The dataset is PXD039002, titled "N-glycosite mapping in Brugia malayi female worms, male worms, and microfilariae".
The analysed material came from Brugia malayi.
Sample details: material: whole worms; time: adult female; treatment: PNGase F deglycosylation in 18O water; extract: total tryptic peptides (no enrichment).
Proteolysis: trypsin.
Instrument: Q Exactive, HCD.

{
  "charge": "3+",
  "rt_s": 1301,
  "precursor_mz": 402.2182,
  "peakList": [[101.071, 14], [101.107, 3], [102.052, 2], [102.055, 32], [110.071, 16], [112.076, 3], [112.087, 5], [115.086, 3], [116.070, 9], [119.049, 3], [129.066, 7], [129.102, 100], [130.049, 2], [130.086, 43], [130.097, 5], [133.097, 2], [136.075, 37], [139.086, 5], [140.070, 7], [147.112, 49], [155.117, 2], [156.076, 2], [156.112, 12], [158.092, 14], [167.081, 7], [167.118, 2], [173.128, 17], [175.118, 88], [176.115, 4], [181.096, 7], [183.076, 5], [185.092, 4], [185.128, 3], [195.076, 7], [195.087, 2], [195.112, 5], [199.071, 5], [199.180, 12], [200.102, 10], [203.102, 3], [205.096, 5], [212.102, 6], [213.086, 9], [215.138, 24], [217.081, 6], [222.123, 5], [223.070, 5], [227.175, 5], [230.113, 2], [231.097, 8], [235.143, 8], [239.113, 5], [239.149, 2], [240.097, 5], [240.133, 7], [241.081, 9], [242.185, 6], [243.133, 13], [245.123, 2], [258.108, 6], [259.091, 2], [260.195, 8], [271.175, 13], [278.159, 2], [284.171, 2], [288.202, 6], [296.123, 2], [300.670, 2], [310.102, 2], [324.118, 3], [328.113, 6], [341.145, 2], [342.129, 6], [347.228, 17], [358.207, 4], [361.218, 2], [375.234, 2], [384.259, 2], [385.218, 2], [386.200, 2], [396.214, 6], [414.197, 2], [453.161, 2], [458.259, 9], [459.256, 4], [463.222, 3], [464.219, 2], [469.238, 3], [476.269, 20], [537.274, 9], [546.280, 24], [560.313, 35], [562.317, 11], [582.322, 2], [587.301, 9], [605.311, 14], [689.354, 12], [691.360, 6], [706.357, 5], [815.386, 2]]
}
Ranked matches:
1. IKQETEESIK | very strong, 99%
Mods: none
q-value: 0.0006
Precursor neutral mass: 1203.633 Da
Order not shown by the fragments: Q3-E4
Labelled peaks:
101.071	imm Q
101.107	imm K
102.055	imm E
129.102	y1-H2O
130.086	y1-NH3
147.112	y1
242.185	b2
260.195	y2
300.670	b5++
347.228	y3
386.200	internal KQE
396.214	parent-H2O+++
458.259	y4-H2O
464.219	b8-H2O++
476.269	y4
537.274	y9-H2O++
546.280	y9++
582.322	b5-H2O
587.301	y5-H2O
605.311	y5
706.357	y6